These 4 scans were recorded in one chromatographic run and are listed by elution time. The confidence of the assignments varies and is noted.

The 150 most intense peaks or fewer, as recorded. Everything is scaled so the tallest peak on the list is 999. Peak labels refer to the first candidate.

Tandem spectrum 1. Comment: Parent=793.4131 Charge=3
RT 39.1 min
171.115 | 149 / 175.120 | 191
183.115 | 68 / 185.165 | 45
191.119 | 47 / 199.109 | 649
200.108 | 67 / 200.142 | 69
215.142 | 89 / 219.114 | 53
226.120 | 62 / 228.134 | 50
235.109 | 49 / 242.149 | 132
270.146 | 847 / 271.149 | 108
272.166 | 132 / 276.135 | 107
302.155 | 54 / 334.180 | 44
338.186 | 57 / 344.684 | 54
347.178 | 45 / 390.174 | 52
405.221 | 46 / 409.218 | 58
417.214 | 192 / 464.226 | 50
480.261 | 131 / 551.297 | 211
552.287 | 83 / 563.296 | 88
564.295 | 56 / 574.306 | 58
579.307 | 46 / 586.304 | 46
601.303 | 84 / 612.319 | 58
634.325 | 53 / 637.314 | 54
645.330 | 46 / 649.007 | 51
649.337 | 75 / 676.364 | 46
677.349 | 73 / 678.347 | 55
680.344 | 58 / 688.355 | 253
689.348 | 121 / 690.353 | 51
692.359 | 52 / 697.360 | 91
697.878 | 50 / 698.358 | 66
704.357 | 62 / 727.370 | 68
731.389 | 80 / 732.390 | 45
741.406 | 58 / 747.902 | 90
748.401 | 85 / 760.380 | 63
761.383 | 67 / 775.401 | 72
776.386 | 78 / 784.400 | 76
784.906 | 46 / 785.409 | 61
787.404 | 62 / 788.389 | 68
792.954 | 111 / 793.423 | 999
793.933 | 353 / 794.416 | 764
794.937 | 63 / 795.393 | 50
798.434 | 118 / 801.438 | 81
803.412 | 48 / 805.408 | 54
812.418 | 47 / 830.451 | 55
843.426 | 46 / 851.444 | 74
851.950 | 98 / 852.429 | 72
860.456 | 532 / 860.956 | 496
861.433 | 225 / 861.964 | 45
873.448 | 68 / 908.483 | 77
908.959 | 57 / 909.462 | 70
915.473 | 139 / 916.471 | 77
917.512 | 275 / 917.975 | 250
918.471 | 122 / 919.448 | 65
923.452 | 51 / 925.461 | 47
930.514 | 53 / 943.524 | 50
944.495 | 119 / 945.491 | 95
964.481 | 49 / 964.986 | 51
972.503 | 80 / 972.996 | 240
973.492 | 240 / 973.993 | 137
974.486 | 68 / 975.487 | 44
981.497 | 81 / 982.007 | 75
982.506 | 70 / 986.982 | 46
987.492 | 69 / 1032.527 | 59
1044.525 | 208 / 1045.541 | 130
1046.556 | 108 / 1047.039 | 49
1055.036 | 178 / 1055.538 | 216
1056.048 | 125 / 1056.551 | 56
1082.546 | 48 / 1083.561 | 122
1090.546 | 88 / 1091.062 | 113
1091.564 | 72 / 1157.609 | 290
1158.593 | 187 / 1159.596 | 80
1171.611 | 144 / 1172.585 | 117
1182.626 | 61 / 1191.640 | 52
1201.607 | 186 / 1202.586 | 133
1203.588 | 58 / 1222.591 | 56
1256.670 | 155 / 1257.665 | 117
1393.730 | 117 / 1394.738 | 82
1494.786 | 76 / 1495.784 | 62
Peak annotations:
ion	m/z
y1	175.12
y2	338.19
y3	409.22
y4	480.26
y5	551.30
y6	688.36
y6^2+	344.68
y7	801.44
y8	915.47
y9	1044.53
y10	1157.61
y10^2+	579.31
y11	1256.67
y12	1393.73
y12^2+	697.36
y13	1494.79
y13^2+	747.90
y15^2+	860.46
y17^2+	981.50
y18^2+	1055.04
y19^2+	1090.55
y19^3+	727.37
b2	199.11
b3	270.15
b4	417.21
y7-NH3	784.40
y14-NH3^2+	803.41
y15-H2O^2+	851.44
y15-NH3^2+	851.95
y16-H2O^2+	908.48
y16-NH3^2+	908.96
y17-H2O^2+	972.50
y17-NH3^2+	973.00
a2	171.12
a3	242.15
precursor-H2O^3+	787.40
internal-AF-CO	191.12
internal-AF	219.11
internal-PQ	226.12
internal-NL	228.13
internal-AY	235.11
internal-FQ	276.14
internal-PQTH	464.23
internal-PQTHV	563.30
b3 iso1	271.15
internal-PQTHV iso1	564.30
y13^2+ iso1	748.40
y7-NH3 iso1	785.41
y15^2+ iso1	860.96
y16-NH3^2+ iso1	909.46
y8 iso1	916.47
y17-NH3^2+ iso1	973.49
y17-NH3^2+ iso2	973.99
y17-NH3^2+ iso3	974.49
y17^2+ iso1	982.01
y17^2+ iso2	982.51
y18^2+ iso1	1055.54
y18^2+ iso2	1056.05
y18^2+ iso3	1056.55
y11 iso1	1257.67
y12 iso1	1394.74
y13 iso1	1495.78
Best hit: (+27.99)-AVAFQNPQTHVIENLHAAAYR
Match probability: 90%
Not ruled out: none
PTMs: formylation on the N-terminus

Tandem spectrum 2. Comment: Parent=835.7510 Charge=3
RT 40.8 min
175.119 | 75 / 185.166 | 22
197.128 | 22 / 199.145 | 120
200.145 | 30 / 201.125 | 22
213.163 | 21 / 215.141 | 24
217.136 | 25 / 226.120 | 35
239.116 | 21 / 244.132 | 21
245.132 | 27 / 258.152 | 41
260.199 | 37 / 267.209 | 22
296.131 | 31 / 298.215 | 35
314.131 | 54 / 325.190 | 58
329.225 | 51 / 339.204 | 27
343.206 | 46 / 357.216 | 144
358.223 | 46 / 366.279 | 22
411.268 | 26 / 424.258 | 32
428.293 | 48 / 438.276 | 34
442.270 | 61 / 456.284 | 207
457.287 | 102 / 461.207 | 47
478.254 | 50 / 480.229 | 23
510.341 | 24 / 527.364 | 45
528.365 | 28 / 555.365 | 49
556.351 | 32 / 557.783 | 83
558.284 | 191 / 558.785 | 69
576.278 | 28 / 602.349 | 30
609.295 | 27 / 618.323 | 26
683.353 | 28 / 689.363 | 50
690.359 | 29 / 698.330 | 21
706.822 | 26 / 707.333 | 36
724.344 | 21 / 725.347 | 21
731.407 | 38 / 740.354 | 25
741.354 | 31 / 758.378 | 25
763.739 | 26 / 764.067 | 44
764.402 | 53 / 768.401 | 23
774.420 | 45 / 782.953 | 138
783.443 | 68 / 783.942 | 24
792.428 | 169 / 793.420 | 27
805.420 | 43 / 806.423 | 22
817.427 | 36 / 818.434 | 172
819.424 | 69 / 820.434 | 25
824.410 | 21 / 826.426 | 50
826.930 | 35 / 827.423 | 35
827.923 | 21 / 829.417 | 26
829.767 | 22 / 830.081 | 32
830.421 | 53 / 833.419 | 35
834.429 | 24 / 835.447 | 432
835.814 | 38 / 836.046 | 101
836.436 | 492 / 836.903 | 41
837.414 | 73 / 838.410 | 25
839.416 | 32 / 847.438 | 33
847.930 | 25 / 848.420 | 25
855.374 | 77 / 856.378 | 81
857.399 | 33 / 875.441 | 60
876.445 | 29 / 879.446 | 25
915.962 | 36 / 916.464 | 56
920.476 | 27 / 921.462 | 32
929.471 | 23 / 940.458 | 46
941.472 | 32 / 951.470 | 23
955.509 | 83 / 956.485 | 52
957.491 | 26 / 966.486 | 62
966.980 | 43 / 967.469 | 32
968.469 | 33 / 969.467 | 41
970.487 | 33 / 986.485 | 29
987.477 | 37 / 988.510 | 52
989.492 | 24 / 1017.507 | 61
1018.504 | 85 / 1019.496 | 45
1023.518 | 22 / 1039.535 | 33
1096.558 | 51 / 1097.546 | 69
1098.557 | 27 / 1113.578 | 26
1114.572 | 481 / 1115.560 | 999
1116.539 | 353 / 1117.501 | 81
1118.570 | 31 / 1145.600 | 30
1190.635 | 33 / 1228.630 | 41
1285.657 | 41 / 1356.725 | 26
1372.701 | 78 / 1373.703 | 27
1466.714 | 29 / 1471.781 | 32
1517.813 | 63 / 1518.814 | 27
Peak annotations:
ion	m/z
y1	175.12
y6	731.41
y7	818.43
y8	955.51
y8^2+	478.25
y9	1118.57
y12	1466.71
y14^2+	847.44
y15^2+	915.96
y16^2+	966.49
y18^2+	1096.56
b3	314.13
b4	461.21
b8	940.46
b9	1039.54
b19^2+	1116.54
b3-H2O	296.13
precursor-NH3^3+	830.08
precursor-NH3^3+ iso1	830.42
y15^2+ iso1	916.46
y16^2+ iso1	966.98
Best hit: (+27.99)-TSPFLTHQVFNSYHSETNIVR
Match probability: 85%
Not ruled out: none of these [15%]
PTMs: formylation on the N-terminus

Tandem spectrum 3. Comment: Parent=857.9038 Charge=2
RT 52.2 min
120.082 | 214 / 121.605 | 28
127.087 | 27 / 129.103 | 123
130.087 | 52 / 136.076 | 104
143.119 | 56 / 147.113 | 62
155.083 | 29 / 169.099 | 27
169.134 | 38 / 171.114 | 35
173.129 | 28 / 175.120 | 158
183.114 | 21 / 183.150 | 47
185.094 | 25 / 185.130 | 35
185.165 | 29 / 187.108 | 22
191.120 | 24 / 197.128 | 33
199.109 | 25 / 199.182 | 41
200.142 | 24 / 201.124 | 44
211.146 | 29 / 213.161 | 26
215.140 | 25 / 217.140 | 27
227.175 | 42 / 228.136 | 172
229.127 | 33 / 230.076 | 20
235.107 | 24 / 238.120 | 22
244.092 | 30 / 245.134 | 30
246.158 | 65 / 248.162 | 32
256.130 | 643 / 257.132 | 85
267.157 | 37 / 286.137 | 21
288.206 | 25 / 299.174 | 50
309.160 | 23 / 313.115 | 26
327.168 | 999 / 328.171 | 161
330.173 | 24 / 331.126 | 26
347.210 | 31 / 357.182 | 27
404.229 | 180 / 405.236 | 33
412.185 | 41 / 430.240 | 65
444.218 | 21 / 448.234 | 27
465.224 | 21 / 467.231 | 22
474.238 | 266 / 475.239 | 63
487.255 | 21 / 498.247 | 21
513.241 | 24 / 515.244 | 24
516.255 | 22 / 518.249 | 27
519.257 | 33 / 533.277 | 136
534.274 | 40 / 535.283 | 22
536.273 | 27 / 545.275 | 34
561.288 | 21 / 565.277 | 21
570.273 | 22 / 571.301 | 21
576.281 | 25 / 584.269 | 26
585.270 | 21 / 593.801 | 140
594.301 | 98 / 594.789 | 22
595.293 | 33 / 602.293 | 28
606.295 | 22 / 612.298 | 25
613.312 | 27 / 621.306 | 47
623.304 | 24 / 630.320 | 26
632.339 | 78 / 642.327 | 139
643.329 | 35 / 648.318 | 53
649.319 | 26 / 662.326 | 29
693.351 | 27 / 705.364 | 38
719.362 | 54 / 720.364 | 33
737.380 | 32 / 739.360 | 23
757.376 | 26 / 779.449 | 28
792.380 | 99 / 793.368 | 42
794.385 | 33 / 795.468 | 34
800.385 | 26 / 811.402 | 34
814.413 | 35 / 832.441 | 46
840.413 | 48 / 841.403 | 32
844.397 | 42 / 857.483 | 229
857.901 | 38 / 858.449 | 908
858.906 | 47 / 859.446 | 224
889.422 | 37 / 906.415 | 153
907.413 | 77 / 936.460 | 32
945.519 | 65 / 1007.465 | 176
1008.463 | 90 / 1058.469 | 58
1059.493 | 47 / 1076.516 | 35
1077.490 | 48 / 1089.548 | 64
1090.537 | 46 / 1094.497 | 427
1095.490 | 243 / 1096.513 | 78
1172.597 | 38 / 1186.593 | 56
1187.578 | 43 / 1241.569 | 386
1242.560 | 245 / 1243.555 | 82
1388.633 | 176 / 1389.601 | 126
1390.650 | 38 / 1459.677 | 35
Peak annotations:
ion	m/z
y1	175.12
y2	246.16
y3	347.21
y4	404.23
y5	533.28
y6	632.34
y7	792.38
y8	906.42
y9	1007.47
y10	1094.50
y11	1241.57
y12	1388.63
y13	1459.68
b2	256.13
b3	327.17
b4	474.24
b5	621.31
b2-H2O	238.12
b3-H2O	309.16
a2	228.14
a3	299.17
precursor^2+	857.90
internal-IA	185.13
Imm-F	120.08
b2 iso1	257.13
b3 iso1	328.17
y4 iso1	405.24
b4 iso1	475.24
y8 iso1	907.41
y9 iso1	1008.46
Best hit: (+27.99)-NIAFFSTNC(+57.02)VEGTAR
Match probability: 90%
Not ruled out: none
PTMs: formylation on the N-terminus and carbamidomethylation on C9

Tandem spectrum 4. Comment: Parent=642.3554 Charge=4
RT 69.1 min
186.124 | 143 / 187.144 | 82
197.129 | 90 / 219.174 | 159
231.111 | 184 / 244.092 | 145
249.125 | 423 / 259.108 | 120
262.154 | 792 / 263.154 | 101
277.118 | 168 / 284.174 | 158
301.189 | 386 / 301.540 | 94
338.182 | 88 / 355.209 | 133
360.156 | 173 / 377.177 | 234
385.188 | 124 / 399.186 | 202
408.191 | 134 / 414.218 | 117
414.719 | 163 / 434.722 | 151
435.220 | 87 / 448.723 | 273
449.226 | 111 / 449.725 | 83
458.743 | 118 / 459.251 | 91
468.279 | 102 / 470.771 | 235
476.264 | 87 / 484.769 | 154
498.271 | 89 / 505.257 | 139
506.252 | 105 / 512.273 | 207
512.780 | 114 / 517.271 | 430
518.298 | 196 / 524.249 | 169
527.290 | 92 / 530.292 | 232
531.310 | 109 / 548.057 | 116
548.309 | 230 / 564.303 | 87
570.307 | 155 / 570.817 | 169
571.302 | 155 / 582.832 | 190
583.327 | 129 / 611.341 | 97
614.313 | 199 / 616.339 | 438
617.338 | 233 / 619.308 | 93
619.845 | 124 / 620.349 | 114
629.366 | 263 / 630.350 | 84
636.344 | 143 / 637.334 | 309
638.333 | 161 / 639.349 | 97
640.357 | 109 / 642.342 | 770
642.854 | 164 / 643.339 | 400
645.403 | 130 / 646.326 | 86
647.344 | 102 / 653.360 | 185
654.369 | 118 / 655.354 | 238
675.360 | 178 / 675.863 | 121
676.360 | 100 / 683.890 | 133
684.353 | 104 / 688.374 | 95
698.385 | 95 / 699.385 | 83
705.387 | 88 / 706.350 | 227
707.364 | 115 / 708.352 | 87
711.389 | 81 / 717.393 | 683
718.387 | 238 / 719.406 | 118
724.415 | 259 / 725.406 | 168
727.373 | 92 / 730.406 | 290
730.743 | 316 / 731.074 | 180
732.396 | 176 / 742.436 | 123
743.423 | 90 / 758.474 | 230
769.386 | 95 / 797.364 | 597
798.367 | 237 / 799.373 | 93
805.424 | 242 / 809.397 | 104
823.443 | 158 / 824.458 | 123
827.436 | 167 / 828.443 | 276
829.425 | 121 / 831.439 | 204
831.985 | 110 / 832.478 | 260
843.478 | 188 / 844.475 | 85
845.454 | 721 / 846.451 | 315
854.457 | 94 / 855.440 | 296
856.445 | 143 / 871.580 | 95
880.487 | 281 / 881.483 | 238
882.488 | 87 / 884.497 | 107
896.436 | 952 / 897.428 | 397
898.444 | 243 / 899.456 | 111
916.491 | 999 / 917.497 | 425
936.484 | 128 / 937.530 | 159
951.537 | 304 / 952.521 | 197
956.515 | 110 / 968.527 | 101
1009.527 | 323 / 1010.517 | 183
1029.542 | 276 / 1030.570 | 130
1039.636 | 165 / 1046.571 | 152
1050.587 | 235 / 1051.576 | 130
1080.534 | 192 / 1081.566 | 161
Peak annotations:
ion	m/z
y2	284.17
y3	355.21
y6	653.36
y7	724.42
y9	880.49
y10	951.54
y10^2+	476.26
y11	1050.59
y17^2+	884.50
y20^2+	1046.57
y21^3+	730.41
y21^4+	548.06
b2	277.12
y3-NH3	338.18
y6-NH3	636.34
b2-H2O	259.11
b3-H2O	360.16
a2	249.13
y21^4+ iso1	548.31
y6 iso1	654.37
y21^3+ iso1	730.74
y21^3+ iso2	731.07
y9 iso1	881.48
y9 iso2	882.49
Best hit: EFTPPVQAAYQK(+57.02)VVAGVANALAHK
Match probability: 35%
Not ruled out: none of these [65%]

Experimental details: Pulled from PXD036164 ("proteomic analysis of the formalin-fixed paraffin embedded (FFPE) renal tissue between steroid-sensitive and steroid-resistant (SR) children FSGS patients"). The sample material stems from Homo sapiens. Experimental condition: material: kidney biopsy, formalin-fixed paraffin-embedded; clinical group: focal segmental glomerulosclerosis (children). Proteolytic enzyme: trypsin. For these measurements the instrument was Q Exactive HF and fragmentation was done by HCD.